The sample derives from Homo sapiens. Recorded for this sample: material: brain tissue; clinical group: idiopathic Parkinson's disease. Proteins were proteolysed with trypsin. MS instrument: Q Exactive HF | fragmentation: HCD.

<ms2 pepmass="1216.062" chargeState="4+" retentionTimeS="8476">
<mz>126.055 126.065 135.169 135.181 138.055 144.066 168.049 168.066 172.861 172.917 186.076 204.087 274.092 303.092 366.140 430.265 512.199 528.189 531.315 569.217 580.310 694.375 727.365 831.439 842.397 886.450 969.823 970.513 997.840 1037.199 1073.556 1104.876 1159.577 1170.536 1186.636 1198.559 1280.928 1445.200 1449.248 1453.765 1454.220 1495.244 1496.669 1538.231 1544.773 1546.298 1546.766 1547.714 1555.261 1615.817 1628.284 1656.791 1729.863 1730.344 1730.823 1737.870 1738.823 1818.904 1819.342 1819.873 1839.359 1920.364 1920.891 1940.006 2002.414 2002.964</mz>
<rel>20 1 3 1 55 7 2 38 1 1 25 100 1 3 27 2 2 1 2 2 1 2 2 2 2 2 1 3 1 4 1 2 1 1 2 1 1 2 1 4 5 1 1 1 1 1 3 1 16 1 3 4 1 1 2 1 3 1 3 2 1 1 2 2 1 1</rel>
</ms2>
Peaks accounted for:
ion	m/z
ox HexNAc fragment	138.055
ox HexNAc fragment	144.066
ox HexNAc-2H2O	168.066
ox HexNAc-H2O	186.076
ox HexNAc	204.087
ox NeuAc-H2O	274.092
ox HexHexNAc	366.140
y4	430.265
ox Hex2HexNAc	528.189
y5	531.315
y6	694.375
Y0^4+	727.365
y7	831.439
y17^2+	970.513
Y1^3+	1037.199
y9	1073.556
Y2^3+	1104.876
y10	1186.636
Y1^2+	1555.261
Y2^2+	1656.791
Y3^2+	1737.870
y17	1940.006
Top candidate: VDHESLNATPQVAMQVLEIHYTPSVK, glycosylated (about 1955 Da of glycan, composition uncertain) - 90%